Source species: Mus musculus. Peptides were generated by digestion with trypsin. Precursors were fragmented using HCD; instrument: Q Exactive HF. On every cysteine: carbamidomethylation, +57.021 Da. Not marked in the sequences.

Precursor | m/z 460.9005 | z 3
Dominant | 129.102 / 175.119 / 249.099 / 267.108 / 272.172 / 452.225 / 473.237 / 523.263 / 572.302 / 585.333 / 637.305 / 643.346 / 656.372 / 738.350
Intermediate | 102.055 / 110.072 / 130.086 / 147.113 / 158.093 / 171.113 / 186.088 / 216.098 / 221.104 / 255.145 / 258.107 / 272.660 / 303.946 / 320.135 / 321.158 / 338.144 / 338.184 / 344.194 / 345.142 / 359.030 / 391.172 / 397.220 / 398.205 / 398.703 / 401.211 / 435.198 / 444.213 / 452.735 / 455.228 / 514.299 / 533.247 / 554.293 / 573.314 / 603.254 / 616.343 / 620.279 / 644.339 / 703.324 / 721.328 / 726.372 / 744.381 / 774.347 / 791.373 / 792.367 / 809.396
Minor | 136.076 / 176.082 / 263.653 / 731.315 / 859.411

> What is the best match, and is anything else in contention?
  KSQEVATNANYR (very strong, 99%)

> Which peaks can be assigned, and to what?
102.055 imm E | 136.076 imm Y | 158.093 y1-NH3 | 171.113 int VA | 175.119 y1 | 186.088 int NA | 216.098 int SQ | 258.107 int QE | 321.158 y2-NH3 | 338.184 y2 | 344.194 b3 | 345.142 int SQE | 435.198 y3-NH3 | 452.225 y3 | 455.228 precursor-NH3 3+ | 473.237 b4 | 523.263 y4 | 554.293 b5-H2O | 572.302 b5 | 620.279 y5-NH3 | 637.305 y5 | 643.346 b6 | 721.328 y6-NH3 | 726.372 b7-H2O | 738.350 y6 | 744.381 b7 | 791.373 y7-H2O | 792.367 y7-NH3 | 809.396 y7
Probably mixed in: EHAALEPR, 2+, precursor 461.74. Ions: 267.108 b2 | 272.172 y2 | 338.144 b3 | 514.299 y4 | 585.333 y5 | 656.372 y6